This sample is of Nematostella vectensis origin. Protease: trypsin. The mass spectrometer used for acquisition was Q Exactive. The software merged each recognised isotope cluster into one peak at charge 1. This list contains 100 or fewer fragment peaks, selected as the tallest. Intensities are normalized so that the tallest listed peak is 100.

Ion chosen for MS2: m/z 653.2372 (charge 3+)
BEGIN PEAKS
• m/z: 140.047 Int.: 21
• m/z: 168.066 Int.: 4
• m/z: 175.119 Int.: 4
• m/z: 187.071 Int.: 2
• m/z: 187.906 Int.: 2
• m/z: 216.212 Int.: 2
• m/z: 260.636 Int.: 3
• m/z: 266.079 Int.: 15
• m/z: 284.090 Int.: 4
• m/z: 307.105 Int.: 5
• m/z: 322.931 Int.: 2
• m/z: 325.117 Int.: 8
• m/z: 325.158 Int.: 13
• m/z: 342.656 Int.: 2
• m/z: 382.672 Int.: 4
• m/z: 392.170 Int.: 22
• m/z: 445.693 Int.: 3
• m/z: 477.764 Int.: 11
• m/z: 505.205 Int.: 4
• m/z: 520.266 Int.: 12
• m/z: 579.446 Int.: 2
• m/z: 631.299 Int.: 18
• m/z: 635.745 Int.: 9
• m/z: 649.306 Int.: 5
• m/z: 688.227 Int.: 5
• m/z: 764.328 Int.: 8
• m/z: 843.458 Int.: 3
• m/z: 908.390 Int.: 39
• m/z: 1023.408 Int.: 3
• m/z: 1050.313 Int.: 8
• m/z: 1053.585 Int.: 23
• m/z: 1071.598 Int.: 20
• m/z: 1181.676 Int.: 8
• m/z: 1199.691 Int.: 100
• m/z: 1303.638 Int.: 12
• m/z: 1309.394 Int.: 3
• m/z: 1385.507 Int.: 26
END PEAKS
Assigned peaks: 175.119 y1 +R | 392.170 y3 +GC[Carbamidomethyl] | 520.266 y4 +K | 260.636 y4++ | 649.306 y5 +E | 325.158 y5++ | 382.672 y6++ +D | 908.390 y8 +GS | 1023.408 y9 +D | 635.745 y11++ +C[Carbamidomethyl]S | 1385.507 y12 +D | 688.227 b6 | 1050.313 b9 +C[Carbamidomethyl]SD | 1309.394 b12 +GSD | 631.299 y5-H2O | 445.693 y8-H2O++ | 187.071 int. GE
Possible peptides:
1) C[Pyro-carbamidomethyl]DGEKDC[Carbamidomethyl]SDGSDEKGC[Carbamidomethyl]R, probability 0.70
2) none of these, probability 0.30
Precursor neutral mass: 1956.690 Da